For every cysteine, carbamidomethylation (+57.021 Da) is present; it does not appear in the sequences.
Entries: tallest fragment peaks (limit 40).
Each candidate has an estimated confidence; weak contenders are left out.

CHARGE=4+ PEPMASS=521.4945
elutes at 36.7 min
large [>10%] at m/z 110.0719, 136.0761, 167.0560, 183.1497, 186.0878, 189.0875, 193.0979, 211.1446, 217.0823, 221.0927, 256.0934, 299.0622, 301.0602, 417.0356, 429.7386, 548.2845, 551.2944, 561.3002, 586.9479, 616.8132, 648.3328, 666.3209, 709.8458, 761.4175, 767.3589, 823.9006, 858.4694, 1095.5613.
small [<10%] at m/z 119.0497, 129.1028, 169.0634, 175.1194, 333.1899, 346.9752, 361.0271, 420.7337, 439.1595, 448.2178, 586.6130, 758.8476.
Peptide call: YGSELDADHPGFKDNVYR
Match probability: 99%
Modified residues: none
Calculated monoisotopic mass: 2081.9443 Da
Mass error: +2.2 ppm
Intensity explained: 42%
Stretches of unproven order: Y1-G2, S3-E4, A7-D8, P10-K13, N15-Y17
Fragment annotation: {"H immonium": 110.07, "Y immonium": 136.08, "y1": 175.12, "a2": 193.10, "b2": 221.09, "int(GFK)": 333.19, "int(DADH)": 439.16, "int(GFKD)": 448.22, "y9^2+": 548.28, "y4": 551.29, "y10^2+": 616.81, "y5": 666.32, "y12^2+": 709.85, "y13-17^2+": 758.85, "y13^2+": 767.36, "y14^2+": 823.90, "y9": 1095.56}

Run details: Species of origin: Homo sapiens. Fragment ions were generated by HCD.